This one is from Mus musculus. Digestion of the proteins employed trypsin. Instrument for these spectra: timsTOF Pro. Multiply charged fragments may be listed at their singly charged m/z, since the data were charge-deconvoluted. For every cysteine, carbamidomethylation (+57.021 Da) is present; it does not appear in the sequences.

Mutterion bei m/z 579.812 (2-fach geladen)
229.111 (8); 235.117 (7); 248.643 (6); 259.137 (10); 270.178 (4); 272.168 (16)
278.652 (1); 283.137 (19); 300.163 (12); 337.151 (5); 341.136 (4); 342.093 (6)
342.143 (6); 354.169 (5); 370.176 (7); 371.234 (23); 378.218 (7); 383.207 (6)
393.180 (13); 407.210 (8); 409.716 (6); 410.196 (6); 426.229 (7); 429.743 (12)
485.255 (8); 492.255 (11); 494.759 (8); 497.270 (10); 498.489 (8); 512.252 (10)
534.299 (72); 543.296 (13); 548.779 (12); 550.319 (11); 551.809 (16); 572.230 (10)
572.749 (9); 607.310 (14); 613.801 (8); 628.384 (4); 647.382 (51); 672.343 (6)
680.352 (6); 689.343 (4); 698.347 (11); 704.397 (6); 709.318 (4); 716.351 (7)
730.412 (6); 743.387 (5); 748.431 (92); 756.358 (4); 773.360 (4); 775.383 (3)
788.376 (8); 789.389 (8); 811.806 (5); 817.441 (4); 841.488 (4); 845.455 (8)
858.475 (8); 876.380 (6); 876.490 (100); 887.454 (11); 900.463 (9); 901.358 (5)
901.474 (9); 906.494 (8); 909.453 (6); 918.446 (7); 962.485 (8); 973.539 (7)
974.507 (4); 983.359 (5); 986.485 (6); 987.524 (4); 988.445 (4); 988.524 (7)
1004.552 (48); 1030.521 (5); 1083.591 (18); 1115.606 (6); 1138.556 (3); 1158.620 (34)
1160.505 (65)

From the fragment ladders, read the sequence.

The precursor at m/z 579.812, charge 2+, has a neutral mass of 1157.609 Da.

y ions in order from the C-terminus, measured from water plus a proton (19.018):
y2 272.168: +253.150 = possibly P + R (order not shown)
y3 371.234: +99.066 = V
y4 534.299: +163.065 = Y
y5 647.382: +113.083 = L/I
y6 748.431: +101.049 = T
y7 876.490: +128.059 = Q
y8 1004.552: +128.062 = Q
What remains between the final y ion and the whole peptide (MH+)? 154.06 = possibly G + P (order not shown)

We read the b series from the N-terminus, starting from a proton (1.007):
b 283.137: +282.130 = a gap, left open
b 512.252: +229.115 = possibly Q + T (order not shown)
b 887.454: +375.202 = a gap, left open
From the final b ion to the full peptide (MH+, water subtracted): 253.15 = possibly P + R (order not shown)

Together the steps give [154.06]QQTLYV[253.150], with each open stretch written as its mass. Mass does not tell L from I, so L stands for either.

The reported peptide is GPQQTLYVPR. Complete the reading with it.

154.06 = GP (calculated 154.074)
253.150 = PR (calculated 253.154)
Whole peptide: calculated 1157.619 Da, measured 1157.609.

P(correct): 0.99
What each peak is: 272.168 = y2+, 283.137 = b3+, 371.234 = y3+, 393.180 = b4-H2O+, 429.743 = y7-H2O++, 512.252 = b5+, 534.299 = y4+, 607.310 = b6-H2O+, 647.382 = y5+, 730.412 = y6-H2O+, 748.431 = y6+, 788.376 = b7+, 858.475 = y7-H2O+, 876.490 = y7+, 887.454 = b8+, 987.524 = y8-NH3+, 1004.552 = y8+, 1083.591 = y9-H2O+, 1158.620 = p+